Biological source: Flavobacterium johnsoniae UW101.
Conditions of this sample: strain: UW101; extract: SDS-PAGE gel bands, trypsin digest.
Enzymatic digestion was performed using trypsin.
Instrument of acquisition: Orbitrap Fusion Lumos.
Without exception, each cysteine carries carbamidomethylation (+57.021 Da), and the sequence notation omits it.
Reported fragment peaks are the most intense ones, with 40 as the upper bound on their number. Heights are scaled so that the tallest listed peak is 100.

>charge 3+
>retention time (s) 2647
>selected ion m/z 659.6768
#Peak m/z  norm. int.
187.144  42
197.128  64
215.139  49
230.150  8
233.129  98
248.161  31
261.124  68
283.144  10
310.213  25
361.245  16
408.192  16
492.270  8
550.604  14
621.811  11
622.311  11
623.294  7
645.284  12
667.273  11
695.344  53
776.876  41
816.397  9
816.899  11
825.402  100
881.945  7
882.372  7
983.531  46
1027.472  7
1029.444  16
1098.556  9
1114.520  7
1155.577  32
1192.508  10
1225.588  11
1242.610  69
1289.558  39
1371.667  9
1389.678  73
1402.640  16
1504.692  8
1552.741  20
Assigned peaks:
187.144	a2+
197.128	b2-H2O+
215.139	b2+
230.150	y2-H2O+
233.129	internal PY-CO
248.161	y2+
261.124	internal PY
310.213	b3-H2O+
361.245	y3+
408.192	internal PYF
492.270	y8++
550.604	y14+++
621.811	y11++
622.311	y11++ M+1
667.273	internal PYFSGD
695.344	y12++
776.876	y13++
816.397	y14-H2O++
816.899	y14-H2O++ M+1
825.402	y14++
881.945	y15++
983.531	y8+
1098.556	y9+
1155.577	y10+
1225.588	y11-NH3+
1242.610	y11+
1371.667	y12-H2O+
1389.678	y12+
1552.741	y13+
Suggested sequence: ITIPYFSGDGFRFDITK (high)
Modifications: none
Elemental formula: C94H137N21O26
Precursor error: +2.1 ppm
Observed mass: 1976.009 Da
Residues the ladder does not order: I1-T2, G10-D14, T16-K17